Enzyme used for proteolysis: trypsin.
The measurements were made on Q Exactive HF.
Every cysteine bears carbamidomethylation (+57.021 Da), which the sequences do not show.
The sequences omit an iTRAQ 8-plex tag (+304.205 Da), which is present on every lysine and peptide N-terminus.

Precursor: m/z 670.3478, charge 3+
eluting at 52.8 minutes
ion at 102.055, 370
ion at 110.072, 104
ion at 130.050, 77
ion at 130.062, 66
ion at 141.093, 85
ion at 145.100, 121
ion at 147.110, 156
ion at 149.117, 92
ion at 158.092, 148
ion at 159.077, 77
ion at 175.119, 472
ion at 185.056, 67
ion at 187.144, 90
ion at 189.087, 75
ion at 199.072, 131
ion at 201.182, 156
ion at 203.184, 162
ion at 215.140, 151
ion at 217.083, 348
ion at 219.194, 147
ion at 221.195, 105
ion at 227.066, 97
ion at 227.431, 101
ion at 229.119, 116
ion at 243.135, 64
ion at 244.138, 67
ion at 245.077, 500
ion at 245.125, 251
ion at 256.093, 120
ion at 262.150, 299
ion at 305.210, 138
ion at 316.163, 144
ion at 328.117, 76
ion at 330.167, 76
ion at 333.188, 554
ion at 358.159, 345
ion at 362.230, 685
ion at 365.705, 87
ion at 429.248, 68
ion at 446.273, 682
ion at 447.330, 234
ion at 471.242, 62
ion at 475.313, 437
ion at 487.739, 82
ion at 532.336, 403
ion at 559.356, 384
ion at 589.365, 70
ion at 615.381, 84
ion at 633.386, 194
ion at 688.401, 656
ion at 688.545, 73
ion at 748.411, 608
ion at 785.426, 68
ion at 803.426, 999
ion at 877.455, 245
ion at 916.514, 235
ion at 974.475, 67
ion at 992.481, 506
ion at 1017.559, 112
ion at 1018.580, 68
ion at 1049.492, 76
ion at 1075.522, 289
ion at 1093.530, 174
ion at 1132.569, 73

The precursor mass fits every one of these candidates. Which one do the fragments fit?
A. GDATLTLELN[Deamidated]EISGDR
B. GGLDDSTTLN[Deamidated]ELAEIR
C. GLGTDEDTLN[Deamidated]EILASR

The answer is C, GLGTDEDTLN[Deamidated]EILASR. Matches (b and y ions) = 2 for A, 4 for B and 18 for C.

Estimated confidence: almost certain
Fragment assignments: 102.055 E immonium; 158.092 y1-NH3+; 159.077 internal-GT; 175.119 y1+; 187.144 internal-TL-CO; 189.087 internal-TD-CO; 199.072 internal-TD-H2O; 215.140 internal-TL; 217.083 internal-TD; 227.066 internal-DE-H2O; 229.119 internal-LN[Deamidated]; 243.135 internal-EI; 244.138 y2-H2O+; 245.077 internal-DE; 245.125 y2-NH3+; 262.150 y2+; 305.210 cleaved tag; 316.163 y3-NH3+; 330.167 internal-DTL; 333.188 y3+; 358.159 internal-LN[Deamidated]E; 362.230 b1+; 429.248 y4-NH3+; 446.273 y4+; 447.330 a2+; 471.242 internal-LN[Deamidated]EI; 475.313 b2+; 532.336 b3+; 559.356 y5+; 615.381 b4-H2O+; 633.386 b4+; 688.401 y6+; 748.411 b5+; 785.426 y7-H2O+; 803.426 y7+; 877.455 b6+; 916.514 y8+; 974.475 b7-H2O+; 992.481 b7+; 1017.559 y9+; 1075.522 b8-H2O+; 1093.530 b8+; 1132.569 y10+